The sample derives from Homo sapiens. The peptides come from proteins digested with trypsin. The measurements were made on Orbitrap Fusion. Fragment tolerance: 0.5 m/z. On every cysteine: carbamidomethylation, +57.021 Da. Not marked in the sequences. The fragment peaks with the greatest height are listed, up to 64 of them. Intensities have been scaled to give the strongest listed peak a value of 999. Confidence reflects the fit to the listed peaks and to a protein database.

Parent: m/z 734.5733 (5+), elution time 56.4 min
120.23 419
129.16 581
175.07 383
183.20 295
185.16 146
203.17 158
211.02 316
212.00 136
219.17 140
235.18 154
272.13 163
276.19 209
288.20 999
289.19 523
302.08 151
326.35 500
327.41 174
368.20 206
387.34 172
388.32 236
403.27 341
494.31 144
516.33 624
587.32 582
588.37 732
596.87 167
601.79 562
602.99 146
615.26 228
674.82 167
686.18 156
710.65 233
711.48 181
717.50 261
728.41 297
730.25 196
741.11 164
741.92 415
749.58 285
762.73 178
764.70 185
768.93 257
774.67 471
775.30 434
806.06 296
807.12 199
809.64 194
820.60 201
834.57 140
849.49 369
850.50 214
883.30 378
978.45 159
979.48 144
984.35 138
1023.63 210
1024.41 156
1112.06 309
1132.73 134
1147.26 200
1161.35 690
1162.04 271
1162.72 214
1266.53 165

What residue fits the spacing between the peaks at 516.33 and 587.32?
The separation is 70.99, consistent with alanine (A) at residue mass 71.04.

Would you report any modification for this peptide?
None to report.

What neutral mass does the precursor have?
Neutral mass = 5 × (m/z − 1.00728) = 3667.830 Da.

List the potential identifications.
FKETTRPFSNECLGTTRPVVPIDSSDFALDIR, probability 0.99

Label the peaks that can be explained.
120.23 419 imm(F)
129.16 581 unassigned
175.07 383 y1
183.20 295 unassigned
185.16 146 unassigned
203.17 158 b3++
211.02 316 unassigned
212.00 136 unassigned
219.17 140 unassigned
235.18 154 unassigned
272.13 163 unassigned
276.19 209 b2
288.20 999 y2
289.19 523 unassigned
302.08 151 unassigned
326.35 500 unassigned
327.41 174 unassigned
368.20 206 unassigned
387.34 172 unassigned
388.32 236 unassigned
403.27 341 y3
494.31 144 unassigned
516.33 624 y4
587.32 582 y5
588.37 732 unassigned
596.87 167 unassigned
601.79 562 unassigned
602.99 146 unassigned
615.26 228 unassigned
674.82 167 y12++
686.18 156 unassigned
710.65 233 unassigned
711.48 181 unassigned
717.50 261 unassigned
728.41 297 unassigned
730.25 196 unassigned
741.11 164 unassigned
741.92 415 unassigned
749.58 285 b12++
762.73 178 unassigned
764.70 185 unassigned
768.93 257 unassigned
774.67 471 b20+++
775.30 434 unassigned
806.06 296 b13++
807.12 199 unassigned
809.64 194 unassigned
820.60 201 unassigned
834.57 140 b14++
849.49 369 y7
850.50 214 y7 iso1
883.30 378 unassigned
978.45 159 unassigned
979.48 144 unassigned
984.35 138 unassigned
1023.63 210 y9
1024.41 156 unassigned
1112.06 309 unassigned
1132.73 134 unassigned
1147.26 200 unassigned
1161.35 690 b20++
1162.04 271 unassigned
1162.72 214 unassigned
1266.53 165 b22++

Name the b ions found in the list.
b2, b3, b12, b13, b14, b20 and b22.

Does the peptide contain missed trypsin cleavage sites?
1 altogether: after K2.

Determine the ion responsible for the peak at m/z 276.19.
Peak at m/z 276.19, assigned b2: the first 2 residues (FK), charge 1+.